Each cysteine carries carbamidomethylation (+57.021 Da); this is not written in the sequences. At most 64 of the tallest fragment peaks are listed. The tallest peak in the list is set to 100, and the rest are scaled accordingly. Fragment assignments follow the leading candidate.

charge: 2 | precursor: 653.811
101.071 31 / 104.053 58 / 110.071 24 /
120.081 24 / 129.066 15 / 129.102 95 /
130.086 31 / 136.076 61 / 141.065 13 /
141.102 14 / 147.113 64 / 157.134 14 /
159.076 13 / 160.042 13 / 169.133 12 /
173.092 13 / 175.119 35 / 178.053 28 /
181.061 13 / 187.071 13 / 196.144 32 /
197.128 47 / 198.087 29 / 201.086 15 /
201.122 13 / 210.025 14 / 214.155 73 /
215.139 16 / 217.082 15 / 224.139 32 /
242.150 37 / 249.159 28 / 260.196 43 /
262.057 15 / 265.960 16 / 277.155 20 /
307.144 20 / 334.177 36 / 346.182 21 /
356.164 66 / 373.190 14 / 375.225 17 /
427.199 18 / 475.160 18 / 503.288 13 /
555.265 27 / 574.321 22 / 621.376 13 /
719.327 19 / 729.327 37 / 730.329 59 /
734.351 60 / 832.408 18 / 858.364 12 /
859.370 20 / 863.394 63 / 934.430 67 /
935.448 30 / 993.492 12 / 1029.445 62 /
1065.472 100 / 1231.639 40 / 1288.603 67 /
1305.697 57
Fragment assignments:
101.07	a1
104.05	imm(M)
129.10	y1-H2O
130.09	y1-NH3
147.11	y1
173.09	internal AE-CO
201.09	internal AE
214.16	a2
224.14	b2-H2O
242.15	b2
260.20	y2
356.16	b3-NH3
373.19	b3
375.23	y3
427.20	b4-NH3
475.16	internal CAQD
503.29	y4
555.27	b5-H2O
574.32	y5
734.35	y6
863.39	y7
934.43	y8
1065.47	y9
Proposed sequence: QLMAECAQDIK, 99%
Mods: only the fixed ones
Elemental formula: C53H91N15O19S2
Calculated mass: 1305.6057 Da
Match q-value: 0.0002
Precursor neutral mass: 1305.607 Da
Residues whose order the peaks leave open: Q1-L2

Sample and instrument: The peptides come from proteins digested with trypsin. Fragment peaks have been charge-reduced to 1+ wherever their charge could be determined.